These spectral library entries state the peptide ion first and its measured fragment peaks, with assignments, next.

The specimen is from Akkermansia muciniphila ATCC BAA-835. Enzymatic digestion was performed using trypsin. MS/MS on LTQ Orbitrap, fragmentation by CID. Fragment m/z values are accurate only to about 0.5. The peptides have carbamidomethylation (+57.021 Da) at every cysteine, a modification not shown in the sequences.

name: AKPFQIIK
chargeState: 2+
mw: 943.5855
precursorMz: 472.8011
M/Z        RA         assignment
175.0      0.07
200.1      0.08       b2
246.1      0.41
260.0      0.03
269.1      0.03
271.2      0.03
297.6      0.05
312.1      0.06
326.5      0.07
342.2      0.03
353.4      0.05
355.2      0.03
360.6      0.03
371.1      0.05
375.1      0.03
380.4      0.03
383.1      0.03
387.2      0.04
405.5      0.03
407.1      0.04
412.2      0.04
419.6      0.04
421.7      0.04
423.0      0.03
425.9      0.03
427.3      0.07       b4-NH3
436.3      0.03
437.3      0.08       y7++
438.3      0.06
440.4      0.05
444.4      0.12       b4
445.3      0.03       b4 isotope
446.3      0.05
447.8      0.04
450.6      0.06
454.3      0.30
455.2      0.40
456.4      0.05
457.2      0.04
463.2      0.07
464.0      0.03
479.9      0.03
502.8      0.03
515.4      0.05
519.7      0.03
522.1      0.04
527.2      0.03
555.5      0.05
562.2      0.05
578.1      0.04
583.2      0.05
586.3      0.03
590.7      0.10
591.9      0.04
593.6      0.04
616.0      0.06
622.4      0.10
638.6      0.03
651.4      0.06
652.6      0.07
666.2      0.03
683.5      0.04
745.4      1.00       y6
746.4      0.04       y6 isotope
Probability: 90%